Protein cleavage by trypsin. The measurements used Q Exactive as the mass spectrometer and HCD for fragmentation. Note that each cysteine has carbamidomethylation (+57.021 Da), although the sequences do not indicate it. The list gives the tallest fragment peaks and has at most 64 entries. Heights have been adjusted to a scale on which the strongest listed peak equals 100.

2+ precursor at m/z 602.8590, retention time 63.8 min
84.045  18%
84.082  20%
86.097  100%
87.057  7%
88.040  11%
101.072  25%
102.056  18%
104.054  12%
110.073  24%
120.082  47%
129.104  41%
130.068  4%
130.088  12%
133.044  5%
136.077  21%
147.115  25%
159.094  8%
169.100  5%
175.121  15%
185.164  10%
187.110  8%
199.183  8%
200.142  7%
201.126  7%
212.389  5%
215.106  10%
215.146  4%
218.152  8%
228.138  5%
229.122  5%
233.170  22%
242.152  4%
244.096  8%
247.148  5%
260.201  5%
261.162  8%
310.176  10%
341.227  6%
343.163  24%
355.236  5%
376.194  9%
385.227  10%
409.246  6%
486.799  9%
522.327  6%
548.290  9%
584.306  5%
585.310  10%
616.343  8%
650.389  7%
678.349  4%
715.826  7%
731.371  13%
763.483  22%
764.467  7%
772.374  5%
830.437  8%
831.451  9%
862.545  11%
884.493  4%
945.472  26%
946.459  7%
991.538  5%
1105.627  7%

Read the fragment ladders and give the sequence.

The precursor is at m/z 602.8590, its charge is 2+, and its neutral mass is 1203.703 Da.

We read the y series from the C-terminus, starting from water plus a proton (19.018):
y1 147.115: +128.097 = K
y2 310.176: +163.061 = Y
y3 409.246: +99.070 = V
y4 522.327: +113.081 = L/I
y5 650.389: +128.062 = Q
y6 763.483: +113.094 = L/I
y7 862.545: +99.062 = V
y9 1105.627: +243.082 = a mass that would fit D + Q, or E + N, or G + W
Intact peptide (MH+) less the final y ion: 99.08 = V

The b series goes from the N-terminus, and its starting value is a proton (1.007):
b2 215.106: +214.099 = a mass that would fit D + V
b3 343.163: +128.057 = Q

The complement of y 1105.627 lies 115.01 from b 215.106: D

The peptide comes out as VDQVLQLVYK, calculated mass 1203.686 Da. Caveat: nothing in these steps tells L from I.

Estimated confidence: almost certain, 99%
Marked peaks:
| m/z | ion |
|---|---|
| 147.115 | y1 |
| 310.176 | y2 |
| 409.246 | y3 |
| 522.327 | y4 |
| 650.389 | y5 |
| 763.483 | y6 |
| 862.545 | y7 |
| 1105.627 | y9 |
| 215.106 | b2 |
| 343.163 | b3 |
| 129.104 | y1-H2O |
| 130.088 | y1-NH3 |
| 187.110 | a2 |
| 355.236 | internal LQL |
| 84.045 | Q-NH3 immonium |
| 84.082 | K-NH3 immonium |
| 86.097 | L/I immonium |
| 88.040 | D immonium |
| 101.072 | Q immonium |
| 136.077 | Y immonium |